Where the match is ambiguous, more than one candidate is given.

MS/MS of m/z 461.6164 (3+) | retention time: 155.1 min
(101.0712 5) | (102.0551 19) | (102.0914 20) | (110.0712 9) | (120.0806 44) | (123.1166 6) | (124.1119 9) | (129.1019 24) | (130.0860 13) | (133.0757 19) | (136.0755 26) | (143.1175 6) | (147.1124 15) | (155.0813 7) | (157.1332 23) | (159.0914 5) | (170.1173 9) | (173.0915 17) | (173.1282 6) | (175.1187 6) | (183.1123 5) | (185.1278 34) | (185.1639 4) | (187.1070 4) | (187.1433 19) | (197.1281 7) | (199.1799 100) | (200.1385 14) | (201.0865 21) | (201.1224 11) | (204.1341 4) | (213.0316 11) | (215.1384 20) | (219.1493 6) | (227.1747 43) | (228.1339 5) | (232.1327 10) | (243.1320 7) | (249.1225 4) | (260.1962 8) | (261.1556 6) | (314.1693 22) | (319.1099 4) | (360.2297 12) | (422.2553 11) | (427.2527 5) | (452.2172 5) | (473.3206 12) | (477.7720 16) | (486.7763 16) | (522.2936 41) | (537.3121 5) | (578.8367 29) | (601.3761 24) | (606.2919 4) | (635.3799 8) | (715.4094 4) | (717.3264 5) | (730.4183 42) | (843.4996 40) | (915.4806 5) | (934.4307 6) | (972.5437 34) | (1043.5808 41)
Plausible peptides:
  ILIAELEQLRGK (confident, 99%)
Mods: none
Chemical formula: C62H111N17O18
Monoisotopic mass: 1381.8293 Da
Error: -1.4 ppm
Explained intensity: 68%
Cleavages seen: 10 of 11
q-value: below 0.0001
Protein: Vimentin (vim, Q9YHX5)
Location: 121-132
Species: Danio rerio
Measured neutral mass: 1381.827 Da
Order taken from the database: L9-R10
Fragment matches:
199.1799	a2
227.1747	b2
730.4183	y6
522.2936	y9²⁺
1043.5808	y9
843.4996	y7
185.1278	int(IA)
972.5437	y8
578.8367	y10²⁺
601.3761	y5
129.1019	y1-H2O
157.1332	int(IA-CO)
314.1693	int(IAE)
201.0865	int(AE)
215.1384	int(EL-CO)
102.0551	imm E
173.0915	int(AE-CO)
477.7720	y8-H2O²⁺
486.7763	y8²⁺
147.1124	y1
130.0860	y1-NH3
473.3206	y4
422.2553	y7²⁺
635.3799	y11²⁺
243.1320	int(EL)
427.2527	int(LIAE)
101.0712	imm Q
187.1070	y2-NH3
204.1341	y2

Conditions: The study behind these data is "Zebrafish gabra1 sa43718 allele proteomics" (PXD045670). The sample was obtained from Danio rerio. Conditions of this sample: material: whole brain homogenate. The protease used was trypsin. Spectrometer: Q Exactive.